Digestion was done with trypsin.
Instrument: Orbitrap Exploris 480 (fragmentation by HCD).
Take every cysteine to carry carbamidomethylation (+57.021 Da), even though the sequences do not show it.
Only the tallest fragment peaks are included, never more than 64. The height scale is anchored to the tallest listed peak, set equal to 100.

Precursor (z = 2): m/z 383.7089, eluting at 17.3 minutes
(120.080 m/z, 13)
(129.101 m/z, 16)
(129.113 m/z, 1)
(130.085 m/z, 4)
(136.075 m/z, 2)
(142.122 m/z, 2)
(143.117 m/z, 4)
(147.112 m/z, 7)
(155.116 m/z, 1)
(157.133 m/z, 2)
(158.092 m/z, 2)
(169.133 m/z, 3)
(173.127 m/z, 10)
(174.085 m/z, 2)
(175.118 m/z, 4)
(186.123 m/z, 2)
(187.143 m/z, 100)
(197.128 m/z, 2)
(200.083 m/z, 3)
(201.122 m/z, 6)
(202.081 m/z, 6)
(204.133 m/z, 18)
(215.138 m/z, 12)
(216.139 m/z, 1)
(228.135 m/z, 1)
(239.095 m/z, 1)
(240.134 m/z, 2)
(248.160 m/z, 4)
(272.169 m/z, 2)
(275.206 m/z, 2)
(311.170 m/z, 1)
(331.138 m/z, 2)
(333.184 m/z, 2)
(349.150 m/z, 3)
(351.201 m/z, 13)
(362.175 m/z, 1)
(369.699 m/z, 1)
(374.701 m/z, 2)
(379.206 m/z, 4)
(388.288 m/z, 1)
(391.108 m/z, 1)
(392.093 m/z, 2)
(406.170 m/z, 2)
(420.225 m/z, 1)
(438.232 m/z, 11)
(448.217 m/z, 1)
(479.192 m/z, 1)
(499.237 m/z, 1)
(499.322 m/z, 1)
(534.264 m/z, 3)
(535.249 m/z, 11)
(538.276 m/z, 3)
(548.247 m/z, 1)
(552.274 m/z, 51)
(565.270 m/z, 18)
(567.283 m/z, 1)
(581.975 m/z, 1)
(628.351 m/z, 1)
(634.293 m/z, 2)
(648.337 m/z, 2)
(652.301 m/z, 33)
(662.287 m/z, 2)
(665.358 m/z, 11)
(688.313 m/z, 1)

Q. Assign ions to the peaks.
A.
  147.112 y1 +K
  204.133 y2 +G
  351.201 y3 +F
  438.232 y4 +S
  552.274 y5 +N
  665.358 y6 +L
  333.184 y6++
  215.138 b2 +TL
  129.101 y1-H2O
  130.085 y1-NH3
  186.123 y2-H2O
  420.225 y4-H2O
  534.264 y5-H2O
  535.249 y5-NH3
  648.337 y6-NH3
  197.128 b2-H2O
  311.170 b3-H2O
  187.143 a2
  374.701 precursor-H2O++
  174.085 int(NS-CO)
  202.081 int(NS)
  228.135 int(LN)
  331.138 int(NSF-H2O)
  349.150 int(NSF)
  406.170 int(NSFG)
  120.080 imm F
  216.139 b2 isotope

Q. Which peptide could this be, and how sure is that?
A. TLNSFGK
Est. probability: 0.99

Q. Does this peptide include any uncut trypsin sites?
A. There are none.

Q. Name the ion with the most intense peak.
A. m/z 187.143 is a2: the first 2 residues (TL), charge 1+, minus CO.

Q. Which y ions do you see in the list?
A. y1, y2, y3, y4, y5 and y6.

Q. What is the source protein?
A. CCDC93 N-terminal domain-containing protein (C31E10.5, Q93309), residues 365 to 371.